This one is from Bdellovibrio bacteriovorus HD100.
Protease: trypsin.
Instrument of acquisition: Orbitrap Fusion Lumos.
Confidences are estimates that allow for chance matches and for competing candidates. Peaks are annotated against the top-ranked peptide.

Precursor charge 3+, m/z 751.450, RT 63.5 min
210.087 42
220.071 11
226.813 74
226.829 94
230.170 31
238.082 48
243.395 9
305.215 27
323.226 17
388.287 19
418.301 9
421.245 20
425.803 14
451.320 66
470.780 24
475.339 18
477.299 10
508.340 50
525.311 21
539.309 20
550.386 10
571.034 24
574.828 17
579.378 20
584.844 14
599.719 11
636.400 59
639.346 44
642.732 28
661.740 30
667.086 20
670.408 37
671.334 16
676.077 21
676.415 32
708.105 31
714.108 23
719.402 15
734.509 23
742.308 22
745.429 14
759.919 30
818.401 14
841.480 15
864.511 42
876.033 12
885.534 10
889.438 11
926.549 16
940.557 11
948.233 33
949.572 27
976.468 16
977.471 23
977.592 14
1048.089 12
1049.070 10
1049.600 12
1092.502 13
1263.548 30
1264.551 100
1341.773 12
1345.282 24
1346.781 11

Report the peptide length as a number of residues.
A total of 15 residues.

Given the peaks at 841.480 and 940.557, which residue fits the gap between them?
The residue matching the gap of 99.077 is valine (V), residue mass 99.068.

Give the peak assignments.
451.320 y1, 550.386 y2, 734.509 y4, 841.480 b5, 421.245 b5^2, 940.557 b6, 470.780 b6^2, 539.309 b7^2, 574.828 b8^2, 639.346 b9^2, 759.919 b11^2, 305.215 intact tag

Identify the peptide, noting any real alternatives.
* (tmtpro)-GIHTQVHAELQALVK(tmtpro)	0.99